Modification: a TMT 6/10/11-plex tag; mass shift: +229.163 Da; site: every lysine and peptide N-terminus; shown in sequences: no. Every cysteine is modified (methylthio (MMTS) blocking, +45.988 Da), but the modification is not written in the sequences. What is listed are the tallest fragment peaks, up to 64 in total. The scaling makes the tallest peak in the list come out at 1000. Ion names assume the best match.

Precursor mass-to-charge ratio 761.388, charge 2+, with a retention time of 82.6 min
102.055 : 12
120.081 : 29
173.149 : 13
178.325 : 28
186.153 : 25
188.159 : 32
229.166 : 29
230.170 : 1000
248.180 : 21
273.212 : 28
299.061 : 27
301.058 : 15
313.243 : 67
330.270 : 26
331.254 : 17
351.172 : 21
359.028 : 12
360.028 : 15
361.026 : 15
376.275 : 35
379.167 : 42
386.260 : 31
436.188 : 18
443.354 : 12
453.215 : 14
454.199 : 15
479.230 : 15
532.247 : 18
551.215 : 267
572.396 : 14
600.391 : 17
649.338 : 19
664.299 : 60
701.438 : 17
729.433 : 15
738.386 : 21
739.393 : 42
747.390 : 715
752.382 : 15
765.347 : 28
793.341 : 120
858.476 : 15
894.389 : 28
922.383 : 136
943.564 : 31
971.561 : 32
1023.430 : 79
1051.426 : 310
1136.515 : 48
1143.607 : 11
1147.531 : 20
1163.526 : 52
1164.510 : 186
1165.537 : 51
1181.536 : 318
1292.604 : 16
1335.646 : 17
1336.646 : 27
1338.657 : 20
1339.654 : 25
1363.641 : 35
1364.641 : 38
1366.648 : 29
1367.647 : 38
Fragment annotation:
- 376.275: y1 +K
- 600.391: y3 +E[Dehydrated]L
- 729.433: y4 +E
- 858.476: y5 +E
- 971.561: y6 +L
- 1143.607: y8 +GD
- 379.167: b1 +C
- 436.188: b2 +G
- 551.215: b3 +D
- 664.299: b4 +L
- 793.341: b5 +E
- 922.383: b6 +E
- 351.172: a1
- 765.347: a5
- 894.389: a6
- 752.382: precursor-H2O++
- 102.055: immonium E
- 230.170: intact tag
Match: CGDLEEE[Dehydrated]LK, probability 30%
Observed mass: 1520.761 Da

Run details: The sample was prepared from Mus musculus. Recorded for this sample: strain: C57BL/6J; material: quadriceps muscle; extract: TiO2 phosphopeptide enrichment (acetyl-lysine flow-through); sex: female; mixed groups: young, aged, aged + Corylin, pooled reference. Enzyme: trypsin. MS instrument: Orbitrap Fusion Lumos.